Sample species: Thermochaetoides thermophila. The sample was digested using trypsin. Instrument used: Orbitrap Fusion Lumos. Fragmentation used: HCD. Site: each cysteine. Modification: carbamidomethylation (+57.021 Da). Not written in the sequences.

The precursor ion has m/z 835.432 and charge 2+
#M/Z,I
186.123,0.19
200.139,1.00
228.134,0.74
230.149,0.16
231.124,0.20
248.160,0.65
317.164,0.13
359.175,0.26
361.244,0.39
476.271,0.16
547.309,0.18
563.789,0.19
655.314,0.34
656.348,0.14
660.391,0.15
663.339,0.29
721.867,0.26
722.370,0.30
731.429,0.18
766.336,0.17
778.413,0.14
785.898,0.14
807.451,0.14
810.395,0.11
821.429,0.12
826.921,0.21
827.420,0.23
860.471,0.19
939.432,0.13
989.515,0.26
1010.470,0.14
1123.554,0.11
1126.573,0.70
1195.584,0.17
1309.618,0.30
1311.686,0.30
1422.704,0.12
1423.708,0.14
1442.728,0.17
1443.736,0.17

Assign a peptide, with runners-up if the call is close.
NLMGKHEEALADLTK
Match confidence: 99%

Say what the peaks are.
m/z 186.123: int. GK
m/z 200.139: a2+
m/z 228.134: b2+
m/z 230.149: y2-H2O+
m/z 248.160: y2+
m/z 317.164: int. MGK
m/z 359.175: b3+
m/z 361.244: y3+
m/z 476.271: y4+
m/z 547.309: y5+
m/z 563.789: y10++
m/z 655.314: b12++
m/z 656.348: y12++
m/z 660.391: y6+
m/z 663.339: b6-H2O+
m/z 721.867: y13++
m/z 722.370: y13++ isotope
m/z 731.429: y7+
m/z 778.413: y14++
m/z 810.395: b7+
m/z 826.921: precursor-NH3++
m/z 827.420: precursor-NH3++ isotope
m/z 860.471: y8+
m/z 939.432: b8+
m/z 989.515: y9+
m/z 1010.470: b9+
m/z 1123.554: b10+
m/z 1126.573: y10+
m/z 1309.618: b12+
m/z 1311.686: y12+
m/z 1422.704: b13+
m/z 1423.708: b13+ isotope
m/z 1442.728: y13+
m/z 1443.736: y13+ isotope

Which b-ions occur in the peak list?
b2, b3, b7, b8, b9, b10, b12 and b13.

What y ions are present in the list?
y2, y3, y4, y5, y6, y7, y8, y9, y10, y12, y13 and y14.